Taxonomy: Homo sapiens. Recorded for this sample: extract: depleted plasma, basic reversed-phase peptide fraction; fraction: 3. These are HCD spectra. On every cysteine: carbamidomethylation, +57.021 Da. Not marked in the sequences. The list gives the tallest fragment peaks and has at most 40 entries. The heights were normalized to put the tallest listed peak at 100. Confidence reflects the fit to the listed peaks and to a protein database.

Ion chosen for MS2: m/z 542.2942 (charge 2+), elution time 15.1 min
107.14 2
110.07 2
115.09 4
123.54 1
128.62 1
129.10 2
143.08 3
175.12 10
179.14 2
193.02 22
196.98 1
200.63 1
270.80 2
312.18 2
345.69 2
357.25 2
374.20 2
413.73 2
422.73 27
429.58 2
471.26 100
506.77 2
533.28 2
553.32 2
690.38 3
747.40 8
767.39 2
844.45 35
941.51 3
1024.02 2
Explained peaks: y1+ (175.12), y2+ (312.18), y4+ (553.32), y5+ (690.38), y5++ (345.69), y6+ (747.40), y6++ (374.20), y7+ (844.45), y7++ (422.73), y8+ (941.51), y8++ (471.26), y9++ (506.77), b2+ (143.08), a2+ (115.09), precursor-H2O++ (533.28), immonium H (110.07)
Candidate peptides:
1. AAPPGHQLHR [99%]
Formula: C47H74N18O12 | Monoisotopic mass: 1082.5734 Da | Precursor error: +0.4 ppm | Intensity explained: 82% | Precursor neutral mass: 1082.574 Da | Residues the ladder does not order: Q7-L8